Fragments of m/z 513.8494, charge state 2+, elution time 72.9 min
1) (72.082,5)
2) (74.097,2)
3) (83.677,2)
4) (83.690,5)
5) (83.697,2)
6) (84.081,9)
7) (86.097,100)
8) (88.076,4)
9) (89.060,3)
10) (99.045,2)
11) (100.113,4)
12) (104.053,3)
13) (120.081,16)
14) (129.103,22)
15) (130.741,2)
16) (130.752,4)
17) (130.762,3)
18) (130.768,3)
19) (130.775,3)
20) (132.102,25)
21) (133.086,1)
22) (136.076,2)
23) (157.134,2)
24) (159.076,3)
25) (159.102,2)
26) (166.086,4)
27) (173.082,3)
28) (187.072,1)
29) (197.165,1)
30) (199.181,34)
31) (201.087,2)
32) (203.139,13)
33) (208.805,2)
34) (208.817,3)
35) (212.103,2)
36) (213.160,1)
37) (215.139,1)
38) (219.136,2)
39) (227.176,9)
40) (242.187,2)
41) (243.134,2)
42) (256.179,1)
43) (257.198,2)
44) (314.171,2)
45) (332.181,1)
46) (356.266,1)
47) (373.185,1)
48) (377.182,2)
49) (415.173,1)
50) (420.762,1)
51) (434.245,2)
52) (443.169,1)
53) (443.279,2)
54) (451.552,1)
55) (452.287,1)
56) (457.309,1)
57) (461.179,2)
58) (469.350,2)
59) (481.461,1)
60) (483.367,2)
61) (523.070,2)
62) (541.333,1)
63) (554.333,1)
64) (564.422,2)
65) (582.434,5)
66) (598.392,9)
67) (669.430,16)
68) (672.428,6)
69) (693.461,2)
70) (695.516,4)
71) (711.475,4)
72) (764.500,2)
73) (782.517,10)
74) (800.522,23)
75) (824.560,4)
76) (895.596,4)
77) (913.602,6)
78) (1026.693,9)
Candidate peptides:
- ILKKVLEAL (prob. 99%)
Molecular formula: C49H91N11O12
Protein: Proliferating cell nuclear antigen (PCNA, P12004)
Observed mass: 1025.684 Da
Stretches of unproven order: none
Peak labels: 72.082 imm(V); 84.081 imm(K-NH3); 86.097 imm(L/I); 132.102 y(1); 199.181 a(2); 201.087 int EA; 203.139 y(2); 213.160 int VL; 215.139 int LE-CO; 227.176 b(2); 242.187 b(4)^2+; 243.134 int LE; 257.198 int KK; 314.171 y(3)-H2O; 332.181 y(3); 356.266 int KKV; 457.309 y(8)^2+; 469.350 int LKKV; 483.367 b(4); 564.422 b(5)-H2O; 582.434 b(5); 672.428 y(6); 695.516 b(6); 782.517 y(7)-H2O; 800.522 y(7); 824.560 b(7); 895.596 b(8); 913.602 y(8); 1026.693 parent

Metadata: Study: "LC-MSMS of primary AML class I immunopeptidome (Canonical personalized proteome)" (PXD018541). Taxonomy: Homo sapiens. The sample: material: leukemic blasts; clinical group: acute myeloid leukemia; extract: MHC class I peptides. These peptides were analyzed without prior protease digestion. Instrument = Q Exactive HF.